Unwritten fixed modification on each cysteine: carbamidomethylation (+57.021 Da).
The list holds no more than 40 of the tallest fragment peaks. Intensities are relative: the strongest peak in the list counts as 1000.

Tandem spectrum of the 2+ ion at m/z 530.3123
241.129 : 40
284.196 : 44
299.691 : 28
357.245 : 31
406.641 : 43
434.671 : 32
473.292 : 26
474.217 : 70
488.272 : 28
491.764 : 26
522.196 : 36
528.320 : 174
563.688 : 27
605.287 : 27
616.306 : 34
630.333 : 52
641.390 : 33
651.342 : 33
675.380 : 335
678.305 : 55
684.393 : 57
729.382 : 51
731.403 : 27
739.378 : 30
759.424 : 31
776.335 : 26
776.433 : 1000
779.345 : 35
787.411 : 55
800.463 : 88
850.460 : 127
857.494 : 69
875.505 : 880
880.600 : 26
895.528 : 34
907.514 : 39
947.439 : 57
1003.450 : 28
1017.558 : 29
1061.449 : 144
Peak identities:
284.196,b3
357.245,y3
528.320,y5
675.380,y6
776.433,y7
857.494,y8-H2O
875.505,y8
Plausible peptides:
1. AIVTFGNPLK, firm, 99%
Chemical formula: C50H82N12O13; Share of listed intensity explained: 63%; Precursor neutral mass: 1058.610 Da; Stretches of unproven order: A1-I2, G6-N7, P8-K10

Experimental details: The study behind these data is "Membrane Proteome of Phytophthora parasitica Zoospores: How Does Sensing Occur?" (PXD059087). Species: Phytophthora nicotianae. Sample conditions: material: zoospore flagella membrane fraction; time: zoospore stage; medium: V8 liquid medium, then 2% water agar for 7 days, zoospores released in water; extract: membrane-enriched (Mem-PER), SDS-PAGE gel band in-gel tryptic digest. Protease: trypsin. Instrument: timsTOF Pro.